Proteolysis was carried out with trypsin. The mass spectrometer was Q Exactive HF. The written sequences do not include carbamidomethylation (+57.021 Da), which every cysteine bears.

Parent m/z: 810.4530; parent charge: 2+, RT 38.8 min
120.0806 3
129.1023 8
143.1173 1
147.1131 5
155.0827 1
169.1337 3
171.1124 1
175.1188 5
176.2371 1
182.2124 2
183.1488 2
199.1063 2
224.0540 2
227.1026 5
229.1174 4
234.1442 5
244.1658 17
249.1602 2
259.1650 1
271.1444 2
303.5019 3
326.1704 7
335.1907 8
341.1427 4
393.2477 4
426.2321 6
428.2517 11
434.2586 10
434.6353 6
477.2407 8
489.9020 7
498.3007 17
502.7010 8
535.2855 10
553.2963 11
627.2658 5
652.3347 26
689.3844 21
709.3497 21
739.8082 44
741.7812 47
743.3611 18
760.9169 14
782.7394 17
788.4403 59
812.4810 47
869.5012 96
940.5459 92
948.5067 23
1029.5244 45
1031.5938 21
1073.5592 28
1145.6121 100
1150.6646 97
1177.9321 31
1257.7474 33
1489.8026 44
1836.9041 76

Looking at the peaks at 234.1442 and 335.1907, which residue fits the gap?
The peaks are 101.0465 apart, matching threonine (T) with residue mass 101.0477.

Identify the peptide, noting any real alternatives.
  VPESGPLAGPPALVTSK (confidence 98%)

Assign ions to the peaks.
147.1131 y1, 234.1442 y2, 335.1907 y3, 434.2586 y4, 812.4810 y8, 869.5012 y9, 940.5459 y10, 1150.6646 y12, 760.9169 y16 2+, 326.1704 b3, 1073.5592 b12, 129.1023 y1-H2O, 169.1337 a2